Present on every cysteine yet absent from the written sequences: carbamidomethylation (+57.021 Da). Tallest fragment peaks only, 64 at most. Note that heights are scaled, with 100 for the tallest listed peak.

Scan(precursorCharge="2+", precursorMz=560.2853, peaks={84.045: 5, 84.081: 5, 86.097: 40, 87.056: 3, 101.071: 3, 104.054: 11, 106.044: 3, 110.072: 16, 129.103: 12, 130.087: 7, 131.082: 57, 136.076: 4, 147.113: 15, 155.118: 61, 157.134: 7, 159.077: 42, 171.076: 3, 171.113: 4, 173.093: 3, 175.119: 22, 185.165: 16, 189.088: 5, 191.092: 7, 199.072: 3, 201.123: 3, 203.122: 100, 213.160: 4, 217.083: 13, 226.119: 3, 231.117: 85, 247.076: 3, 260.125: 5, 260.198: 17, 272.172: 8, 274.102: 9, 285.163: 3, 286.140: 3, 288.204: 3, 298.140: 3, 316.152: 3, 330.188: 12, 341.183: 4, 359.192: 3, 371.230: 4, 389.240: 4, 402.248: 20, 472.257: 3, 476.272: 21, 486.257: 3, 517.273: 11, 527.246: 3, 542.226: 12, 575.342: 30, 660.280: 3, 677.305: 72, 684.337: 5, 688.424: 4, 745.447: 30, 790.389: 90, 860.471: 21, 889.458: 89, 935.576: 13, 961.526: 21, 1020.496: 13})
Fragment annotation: y1 = 175.119, y2 = 288.204, y3 = 402.248, y4 = 517.273, y5 = 677.305, y6 = 790.389, y7 = 889.458, y8 = 1020.496, b2 = 231.117, b3 = 330.188, y5-NH3 = 660.280, a2 = 203.122, VI-CO internal = 185.165, VI internal = 213.160, immonium L/I = 86.097, immonium N = 87.056, immonium M = 104.054
Putative IDs:
* VMVICDNLR (prob. 99%)
Calculated mass: 1118.5576 Da | Precursor error: -1.4 ppm | Share of listed intensity explained: 53% | Bond coverage: 8 of 8 | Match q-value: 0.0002 | From protein: Large ribosomal subunit protein bL36 (rpmJ, A0ABY3Z8X6) | Protein positions: 23-31

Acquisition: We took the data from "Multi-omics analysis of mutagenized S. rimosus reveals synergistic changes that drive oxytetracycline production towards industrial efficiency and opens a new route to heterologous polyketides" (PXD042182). The origin of the sample is Streptomyces rimosus subsp. rimosus. Conditions of this sample: material: cells. Digested with trypsin. Instrument of acquisition: Q Exactive HF. Multiply charged fragments may be listed at their singly charged m/z, since the data were charge-deconvoluted.